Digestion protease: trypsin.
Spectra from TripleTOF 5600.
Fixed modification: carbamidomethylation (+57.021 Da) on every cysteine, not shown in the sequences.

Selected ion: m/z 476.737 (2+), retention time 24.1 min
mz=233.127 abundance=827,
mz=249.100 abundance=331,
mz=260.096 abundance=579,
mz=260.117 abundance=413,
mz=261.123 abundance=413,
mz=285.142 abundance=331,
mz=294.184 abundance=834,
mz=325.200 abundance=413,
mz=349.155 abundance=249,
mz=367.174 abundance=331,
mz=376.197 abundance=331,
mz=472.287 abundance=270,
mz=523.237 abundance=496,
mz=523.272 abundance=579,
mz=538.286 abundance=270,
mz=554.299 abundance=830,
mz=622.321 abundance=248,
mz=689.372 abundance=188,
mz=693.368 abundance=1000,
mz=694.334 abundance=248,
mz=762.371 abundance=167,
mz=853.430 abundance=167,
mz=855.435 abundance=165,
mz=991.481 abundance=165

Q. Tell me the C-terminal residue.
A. R, that is, arginine.

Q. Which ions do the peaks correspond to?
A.
y4: 376.197
y5 +F: 523.272
y6 +V: 622.321
y7 +A: 693.368

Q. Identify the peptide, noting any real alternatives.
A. VCAVFGGSR
Confidence in the match: almost certain
Alternative assignments: n/a

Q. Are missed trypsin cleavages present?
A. Count: 0.

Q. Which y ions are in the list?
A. y4, y5, y6 and y7.

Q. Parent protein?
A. 3-oxoacyl-[acyl-carrier-protein] reductase (Cbr4, Q91VT4), residues 4 to 12.

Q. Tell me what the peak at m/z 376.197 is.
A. Ion y4 is the peak at m/z 376.197: the last 4 residues (GGSR), charge 1+.